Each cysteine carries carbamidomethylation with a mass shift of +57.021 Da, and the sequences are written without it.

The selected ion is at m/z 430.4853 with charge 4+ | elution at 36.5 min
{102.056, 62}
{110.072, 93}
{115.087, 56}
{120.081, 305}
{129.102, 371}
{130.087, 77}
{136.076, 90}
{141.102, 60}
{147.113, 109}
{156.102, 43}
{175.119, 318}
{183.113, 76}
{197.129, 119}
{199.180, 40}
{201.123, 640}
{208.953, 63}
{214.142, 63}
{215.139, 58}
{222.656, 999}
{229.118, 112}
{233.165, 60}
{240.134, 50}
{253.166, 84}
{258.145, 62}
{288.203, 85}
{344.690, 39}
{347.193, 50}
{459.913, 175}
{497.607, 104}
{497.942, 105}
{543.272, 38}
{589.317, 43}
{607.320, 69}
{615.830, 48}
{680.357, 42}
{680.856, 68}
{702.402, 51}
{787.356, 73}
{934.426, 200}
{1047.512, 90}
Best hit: DLIFKEREEDLRR (very strong)
Modified residues: none | Share of listed intensity explained: 62%
Peak identities:
{102.056, 62} "imm E"
{110.072, 93} "unassigned"
{115.087, 56} "unassigned"
{120.081, 305} "imm F"
{129.102, 371} "unassigned"
{130.087, 77} "unassigned"
{136.076, 90} "unassigned"
{141.102, 60} "unassigned"
{147.113, 109} "unassigned"
{156.102, 43} "unassigned"
{175.119, 318} "y1"
{183.113, 76} "unassigned"
{197.129, 119} "unassigned"
{199.180, 40} "unassigned"
{201.123, 640} "a2"
{208.953, 63} "unassigned"
{214.142, 63} "y3-NH3²⁺"
{215.139, 58} "unassigned"
{222.656, 999} "y3²⁺"
{229.118, 112} "b2"
{233.165, 60} "unassigned"
{240.134, 50} "int(KE-H2O)"
{253.166, 84} "unassigned"
{258.145, 62} "int(KE)"
{288.203, 85} "unassigned"
{344.690, 39} "y5²⁺"
{347.193, 50} "unassigned"
{459.913, 175} "y10³⁺"
{497.607, 104} "y11³⁺"
{497.942, 105} "y11³⁺+i"
{543.272, 38} "y8-NH3²⁺"
{589.317, 43} "unassigned"
{607.320, 69} "y9-NH3²⁺"
{615.830, 48} "y9²⁺"
{680.357, 42} "y10-H2O²⁺"
{680.856, 68} "y10-NH3²⁺"
{702.402, 51} "unassigned"
{787.356, 73} "unassigned"
{934.426, 200} "unassigned"
{1047.512, 90} "unassigned"

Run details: The analysed material came from Homo sapiens. Experimental condition: material: primary fibroblasts; treatment: interleukin 1-beta; extract: cytoplasmic fraction; method: Q Exactive, data-dependent, label-free. Digestion of the proteins employed trypsin. Peptides were fragmented with HCD.